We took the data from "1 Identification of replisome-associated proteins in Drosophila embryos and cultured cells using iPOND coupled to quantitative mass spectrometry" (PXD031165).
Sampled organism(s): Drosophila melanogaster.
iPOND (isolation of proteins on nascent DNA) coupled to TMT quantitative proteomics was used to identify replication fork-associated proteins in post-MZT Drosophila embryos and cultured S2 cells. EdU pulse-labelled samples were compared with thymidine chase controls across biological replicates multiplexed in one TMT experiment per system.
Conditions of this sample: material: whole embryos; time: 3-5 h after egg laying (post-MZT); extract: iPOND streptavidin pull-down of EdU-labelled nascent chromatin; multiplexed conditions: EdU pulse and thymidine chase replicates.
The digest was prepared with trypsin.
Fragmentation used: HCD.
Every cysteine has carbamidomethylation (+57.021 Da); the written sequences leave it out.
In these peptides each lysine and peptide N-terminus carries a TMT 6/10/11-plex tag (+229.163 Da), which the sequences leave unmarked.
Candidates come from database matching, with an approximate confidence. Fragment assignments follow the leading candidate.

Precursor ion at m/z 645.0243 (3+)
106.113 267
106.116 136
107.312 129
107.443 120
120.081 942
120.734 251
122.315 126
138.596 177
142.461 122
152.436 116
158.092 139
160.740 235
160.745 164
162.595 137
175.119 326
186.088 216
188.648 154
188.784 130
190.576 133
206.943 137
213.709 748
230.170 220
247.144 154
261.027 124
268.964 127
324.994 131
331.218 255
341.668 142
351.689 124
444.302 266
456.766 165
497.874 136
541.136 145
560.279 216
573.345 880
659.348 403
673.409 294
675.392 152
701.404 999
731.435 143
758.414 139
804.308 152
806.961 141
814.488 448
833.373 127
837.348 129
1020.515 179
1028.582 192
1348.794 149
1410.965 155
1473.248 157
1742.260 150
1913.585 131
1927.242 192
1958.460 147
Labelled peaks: b4 = 701.40; Imm-F = 120.08; b3 = 573.35; b5 = 814.49; y6 = 659.35; y1 = 175.12; a4 = 673.41; b2 = 444.30; b1 = 331.22; tag ion = 230.17; GQ internal = 186.09; y5 = 560.28; b7 = 1028.58; y9 = 1020.52; FV internal = 247.14; y7 = 758.41; y1-NH3 = 158.09
Likeliest peptide: TLEQLVDFVVGQAER [99%]
PTMs: only the fixed ones
Formula: C83[13C]4H142N21[15N]O27
Calculated monoisotopic mass: 1932.0519 Da
Intensity explained: 50%
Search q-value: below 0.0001
Protein match: Origin recognition complex subunit 3 (Orc3, Q9Y1B4)
Residues: 75-89
Organism: Drosophila melanogaster